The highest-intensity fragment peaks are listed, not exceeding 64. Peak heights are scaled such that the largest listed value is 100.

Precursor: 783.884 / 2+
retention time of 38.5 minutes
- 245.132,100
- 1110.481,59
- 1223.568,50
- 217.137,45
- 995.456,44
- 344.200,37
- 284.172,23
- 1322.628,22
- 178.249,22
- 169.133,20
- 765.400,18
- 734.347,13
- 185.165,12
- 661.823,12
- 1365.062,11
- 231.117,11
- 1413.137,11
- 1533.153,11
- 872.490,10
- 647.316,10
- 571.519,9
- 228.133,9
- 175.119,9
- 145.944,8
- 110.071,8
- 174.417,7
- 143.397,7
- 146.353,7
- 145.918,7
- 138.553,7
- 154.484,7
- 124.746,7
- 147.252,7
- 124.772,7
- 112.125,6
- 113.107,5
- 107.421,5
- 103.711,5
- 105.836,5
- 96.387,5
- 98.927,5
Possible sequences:
- LMVIDGGFSEAYHK (prob. 99%)
Monoisotopic mass: 1565.7548 Da
Share of listed intensity explained: 64%
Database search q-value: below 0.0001
Species: Prevotella intermedia
Order not shown by the fragments: L1-M2, G6-F8, E10-Y12, H13-K14
Fragment ions: 284.172 = y2, 647.316 = y5, 734.347 = y6, 995.456 = y9, 1110.481 = y10, 1223.568 = y11, 1322.628 = y12, 661.823 = y12 2+, 245.132 = b2, 344.200 = b3, 217.137 = a2, 231.117 = int. MV, 110.071 = imm(H)

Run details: Sample origin: Prevotella intermedia ATCC 25611 = DSM 20706. Experimental condition: strain: ATCC 25611. Proteins were cut into peptides with trypsin. For these measurements the instrument was Orbitrap Fusion Lumos.